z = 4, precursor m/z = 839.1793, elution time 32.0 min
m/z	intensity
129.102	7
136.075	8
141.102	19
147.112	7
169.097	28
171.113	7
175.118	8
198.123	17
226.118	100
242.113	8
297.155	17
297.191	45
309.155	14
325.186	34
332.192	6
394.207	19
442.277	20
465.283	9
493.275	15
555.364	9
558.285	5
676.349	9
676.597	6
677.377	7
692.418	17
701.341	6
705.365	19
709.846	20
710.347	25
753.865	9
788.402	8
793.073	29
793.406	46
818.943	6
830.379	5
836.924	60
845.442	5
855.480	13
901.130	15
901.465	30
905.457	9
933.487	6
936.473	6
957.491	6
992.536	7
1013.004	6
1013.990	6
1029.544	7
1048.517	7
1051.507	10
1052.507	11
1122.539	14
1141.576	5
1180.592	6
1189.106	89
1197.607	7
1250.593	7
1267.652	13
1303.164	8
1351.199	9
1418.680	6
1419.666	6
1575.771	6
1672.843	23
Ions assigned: {"y1": 175.118, "y4": 442.277, "y5": 555.364, "y6": 692.418, "y7": 855.480, "y8": 992.536, "y13": 1575.771, "y13 2+": 788.402, "y14": 1672.843, "y14 2+": 836.924, "y14 3+": 558.285, "y15 2+": 905.457, "y17 2+": 1013.004, "y18 2+": 1048.517, "y21 2+": 1189.106, "y21 3+": 793.073, "y25 2+": 1351.199, "y25 3+": 901.130, "y21-NH3 2+": 1180.592, "b3-H2O": 242.113, "int. PAG": 226.118, "int. QPA": 297.155, "int. PAGV": 325.186, "int. PQPA": 394.207, "int. PAPAGV": 493.275, "imm Y": 136.075, "y21 3+ isotope": 793.406, "y25 3+ isotope": 901.465}
Interpretation: ASTPQPAPAGVPALASQHPPEEEVHYHLPVAR
ID confidence: probable, 90%
Elemental formula: C150H229N43O45
Theoretical neutral mass: 3352.6953 Da
Precursor mass error: -2.1 ppm
Matched intensity: 61%
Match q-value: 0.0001
Protein match: Msx2-interacting protein (SPEN, Q96T58)
Location: 3137-3168
Precursor neutral mass: 3352.688 Da

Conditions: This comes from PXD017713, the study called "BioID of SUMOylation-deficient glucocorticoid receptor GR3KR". The analysed material came from Homo sapiens. Recorded for this sample: strain: Flp-In 293 T-REx; material: cells; genotype: BirA*-GR3KR SUMOylation-deficient glucocorticoid receptor (K277,293,703R), tetracycline-inducible; treatment: dexamethasone; time: 6 h; extract: Strep-Tactin biotin pull-down. The protease used was trypsin. The fragmentation method was HCD, and the measurements were made on LTQ Orbitrap Elite.